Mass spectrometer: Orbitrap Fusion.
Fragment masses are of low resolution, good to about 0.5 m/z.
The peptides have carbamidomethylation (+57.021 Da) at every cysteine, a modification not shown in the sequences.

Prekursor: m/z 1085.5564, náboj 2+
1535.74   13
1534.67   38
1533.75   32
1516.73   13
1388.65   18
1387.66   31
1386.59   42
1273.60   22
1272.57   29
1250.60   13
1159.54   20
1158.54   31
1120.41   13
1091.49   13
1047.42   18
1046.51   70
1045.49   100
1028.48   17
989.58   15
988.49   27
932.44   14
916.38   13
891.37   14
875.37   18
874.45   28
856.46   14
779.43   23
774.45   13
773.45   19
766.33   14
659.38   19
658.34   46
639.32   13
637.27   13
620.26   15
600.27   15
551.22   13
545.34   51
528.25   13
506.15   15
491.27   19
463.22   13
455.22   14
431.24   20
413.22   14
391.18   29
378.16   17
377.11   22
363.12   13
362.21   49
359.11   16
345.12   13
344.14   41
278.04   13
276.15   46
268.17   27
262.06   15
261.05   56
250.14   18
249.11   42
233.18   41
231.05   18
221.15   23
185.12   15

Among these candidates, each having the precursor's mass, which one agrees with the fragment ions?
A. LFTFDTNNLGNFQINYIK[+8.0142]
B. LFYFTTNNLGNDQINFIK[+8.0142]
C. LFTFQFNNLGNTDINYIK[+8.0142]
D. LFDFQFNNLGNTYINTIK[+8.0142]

The answer is C. Counting the matched b and y ions gives 8 for A, 4 for B, 15 for C and 2 for D.

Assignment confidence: 0.99
Ion assignments: 233.18 is a2, 261.05 is b2, 268.17 is y2, 344.14 is b3-H2O, 362.21 is b3, 363.12 is b3+i, 413.22 is y3-H2O, 431.24 is y3, 491.27 is b4-H2O, 528.25 is y4-NH3, 545.34 is y4, 620.26 is b5-NH3, 637.27 is b5, 658.34 is y5, 659.38 is y5+i, 766.33 is b6-H2O, 773.45 is y6, 856.46 is y7-H2O, 874.45 is y7, 875.37 is y7+i, 988.49 is y8, 989.58 is y8+i, 1028.48 is y9-NH3, 1045.49 is y9, 1046.51 is y9+i, 1158.54 is y10, 1159.54 is y10+i, 1272.57 is y11, 1273.60 is y11+i, 1386.59 is y12, 1387.66 is y12+i, 1516.73 is y13-NH3, 1533.75 is y13, 1534.67 is y13+i